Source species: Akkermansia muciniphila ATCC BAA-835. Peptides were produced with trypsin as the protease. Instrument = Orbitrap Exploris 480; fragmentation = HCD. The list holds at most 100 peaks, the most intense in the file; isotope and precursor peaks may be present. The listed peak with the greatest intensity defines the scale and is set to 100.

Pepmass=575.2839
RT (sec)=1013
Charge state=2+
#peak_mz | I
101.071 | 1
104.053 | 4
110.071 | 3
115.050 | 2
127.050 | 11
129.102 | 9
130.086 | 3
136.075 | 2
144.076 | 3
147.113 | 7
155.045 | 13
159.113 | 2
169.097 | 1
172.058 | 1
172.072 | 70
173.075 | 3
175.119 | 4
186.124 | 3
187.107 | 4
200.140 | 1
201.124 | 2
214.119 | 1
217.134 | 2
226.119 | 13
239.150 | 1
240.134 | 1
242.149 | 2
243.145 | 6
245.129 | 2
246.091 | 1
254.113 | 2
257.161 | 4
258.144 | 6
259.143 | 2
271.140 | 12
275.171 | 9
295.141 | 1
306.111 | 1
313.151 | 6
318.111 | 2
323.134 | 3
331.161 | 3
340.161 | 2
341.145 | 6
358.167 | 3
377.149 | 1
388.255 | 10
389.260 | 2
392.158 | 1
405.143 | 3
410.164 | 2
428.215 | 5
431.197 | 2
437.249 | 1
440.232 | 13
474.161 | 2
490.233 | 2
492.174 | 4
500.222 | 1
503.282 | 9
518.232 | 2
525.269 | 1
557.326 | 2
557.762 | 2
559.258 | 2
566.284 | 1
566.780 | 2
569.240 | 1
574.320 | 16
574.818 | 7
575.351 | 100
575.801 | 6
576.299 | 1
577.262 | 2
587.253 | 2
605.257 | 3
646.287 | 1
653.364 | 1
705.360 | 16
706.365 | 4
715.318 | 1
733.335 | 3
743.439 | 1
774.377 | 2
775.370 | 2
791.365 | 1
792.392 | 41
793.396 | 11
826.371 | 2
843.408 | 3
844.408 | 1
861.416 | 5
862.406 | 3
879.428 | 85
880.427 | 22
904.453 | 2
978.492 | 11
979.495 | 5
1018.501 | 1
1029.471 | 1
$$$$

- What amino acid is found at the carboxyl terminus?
  That is lysine (K).

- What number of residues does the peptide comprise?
  Number of residues: 11.

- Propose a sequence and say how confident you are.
  GNVSSMADLQK, very high

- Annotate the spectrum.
  imm. Q (101.071), imm. M (104.053), y(1)-H2O (129.102), y(1)-NH3 (130.086), a(2) (144.076), y(1) (147.113), b(2)-NH3 (155.045), int(VS-CO) (159.113), int(VS-H2O) (169.097), b(2) (172.072), b(2) isotope (173.075), int(NV-CO) (186.124), int(VS) (187.107), int(NV) (214.119), int(LQ) (242.149), a(3) (243.145), b(3)-NH3 (254.113), y(2)-H2O (257.161), y(2)-NH3 (258.144), b(3) (271.140), y(2) (275.171), int(SSM) (306.111), int(MAD) (318.111), b(4)-H2O (340.161), b(4)-NH3 (341.145), int(SSMA) (377.149), y(3) (388.255), y(3) isotope (389.260), int(SMAD) (405.143), int(ADLQ) (428.215), int(MADL) (431.197), y(4) (503.282), y(6) (705.360), y(6) isotope (706.365), y(7)-H2O (774.377), y(7)-NH3 (775.370), y(7) (792.392), y(7) isotope (793.396), y(8)-H2O (861.416), y(8) (879.428), y(8) isotope (880.427), y(9) (978.492), y(9) isotope (979.495)

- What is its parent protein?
  Peptidase S1 and S6 chymotrypsin/Hap (Amuc_0176, B2ULX6), residues 24 to 34.

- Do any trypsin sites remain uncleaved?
  None present.